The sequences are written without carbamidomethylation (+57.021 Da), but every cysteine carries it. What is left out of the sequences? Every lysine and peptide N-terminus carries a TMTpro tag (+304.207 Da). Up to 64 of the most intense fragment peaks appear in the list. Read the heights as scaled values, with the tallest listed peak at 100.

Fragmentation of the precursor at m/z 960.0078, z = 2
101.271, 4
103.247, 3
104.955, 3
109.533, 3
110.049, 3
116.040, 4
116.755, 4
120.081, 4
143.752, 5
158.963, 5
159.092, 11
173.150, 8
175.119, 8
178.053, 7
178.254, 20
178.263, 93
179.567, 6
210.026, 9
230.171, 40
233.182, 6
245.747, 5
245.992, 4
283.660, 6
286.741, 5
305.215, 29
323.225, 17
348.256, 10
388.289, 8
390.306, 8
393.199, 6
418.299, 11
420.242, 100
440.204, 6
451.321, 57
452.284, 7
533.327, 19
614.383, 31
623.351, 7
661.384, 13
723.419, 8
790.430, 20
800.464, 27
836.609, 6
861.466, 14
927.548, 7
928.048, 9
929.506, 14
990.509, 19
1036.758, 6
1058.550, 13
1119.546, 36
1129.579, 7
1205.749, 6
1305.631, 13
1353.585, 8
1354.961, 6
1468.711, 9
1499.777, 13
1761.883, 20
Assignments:
| m/z | ion |
|---|---|
| 451.321 | y1 +K |
| 614.383 | y2 +Y |
| 800.464 | y3 +W |
| 929.506 | y4 +E |
| 1058.550 | y5 +E |
| 1129.579 | y6 +A |
| 1499.777 | y9 +LQE |
| 420.242 | b1 +N[Deamidated] |
| 533.327 | b2 +L |
| 661.384 | b3 +Q |
| 790.430 | b4 +E |
| 861.466 | b5 +A |
| 990.509 | b6 +E |
| 1119.546 | b7 +E |
| 1305.631 | b8 +W |
| 159.092 | Imm-W |
| 305.215 | tag ion |
Putative peptide: N[Deamidated]LQEAEEWYK - secure
Molecular formula: C75[13C]14H133N15[15N]4O27
Monoisotopic mass: 1917.9969 Da
Precursor mass error: +2.1 ppm
Share of listed intensity explained: 51%
Bond coverage: 9 of 9
Stretches of unproven order: none

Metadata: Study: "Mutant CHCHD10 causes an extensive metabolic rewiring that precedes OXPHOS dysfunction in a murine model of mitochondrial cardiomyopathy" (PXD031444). This sample is of Mus musculus origin. The sample: material: heart. Proteins were digested with trypsin. Peptides were fragmented with HCD and the spectra were recorded on Orbitrap Fusion Lumos.